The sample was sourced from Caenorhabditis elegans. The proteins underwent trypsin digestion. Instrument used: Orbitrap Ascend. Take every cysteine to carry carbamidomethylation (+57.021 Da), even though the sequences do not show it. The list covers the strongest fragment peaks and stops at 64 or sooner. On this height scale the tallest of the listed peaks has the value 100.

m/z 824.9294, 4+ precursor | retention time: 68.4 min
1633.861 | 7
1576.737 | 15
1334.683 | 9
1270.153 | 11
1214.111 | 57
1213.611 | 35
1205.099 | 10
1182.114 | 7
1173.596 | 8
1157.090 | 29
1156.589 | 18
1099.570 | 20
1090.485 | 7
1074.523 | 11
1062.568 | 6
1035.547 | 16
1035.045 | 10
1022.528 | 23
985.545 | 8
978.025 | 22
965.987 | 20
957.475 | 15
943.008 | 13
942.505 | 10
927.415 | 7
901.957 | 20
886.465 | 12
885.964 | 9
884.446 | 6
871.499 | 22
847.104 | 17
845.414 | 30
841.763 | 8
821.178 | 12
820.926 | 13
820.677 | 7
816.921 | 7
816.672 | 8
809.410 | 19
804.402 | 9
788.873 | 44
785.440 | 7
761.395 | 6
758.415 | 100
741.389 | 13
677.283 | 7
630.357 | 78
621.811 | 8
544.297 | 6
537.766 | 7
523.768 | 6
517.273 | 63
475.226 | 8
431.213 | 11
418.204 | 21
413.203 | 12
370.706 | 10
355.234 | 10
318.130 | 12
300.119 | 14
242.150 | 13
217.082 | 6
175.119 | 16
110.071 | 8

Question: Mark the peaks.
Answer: y1+ 175.12, y3+ 418.20, y4+ 517.27, y5+ 630.36, y6+ 758.42, y7+ 871.50, y8+ 985.55, y18++ 1062.57, b10+ 1074.52, b10++ 537.77, b11+ 1173.60, b15+ 1633.86, b16++ 885.96, b17++ 942.51, b18++ 978.03, b19++ 1035.05, b21++ 1156.59, b22++ 1213.61, b22+++ 809.41, b23++ 1270.15, b23+++ 847.10, y6-NH3+ 741.39, y6-H2O++ 370.71, b12-H2O++ 621.81, b22-NH3++ 1205.10, precursor-NH3++++ 820.68, precursor+++ 1099.57, int(LQ) 242.15, int(LQI) 355.23, imm(H) 110.07, precursor-NH3++++ 13C 820.93, precursor-NH3++++ 13C2 821.18, b16++ 13C 886.47, b17++ 13C 943.01, b19++ 13C 1035.55, b21++ 13C 1157.09, b22++ 13C 1214.11

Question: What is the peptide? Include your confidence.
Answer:
1) M[+15.9949]GETVRPSSIVSFLLHIANENNLQIVQDR: near certain, 99%
Probable second peptide in the scan: TDTIIQLLPEFLYHLSNGNER (3+, m/z 825.10): b2+ 217.08, b3+ 318.13, b4+ 431.21, y4+ 475.23, b5+ 544.30, b7+ 785.44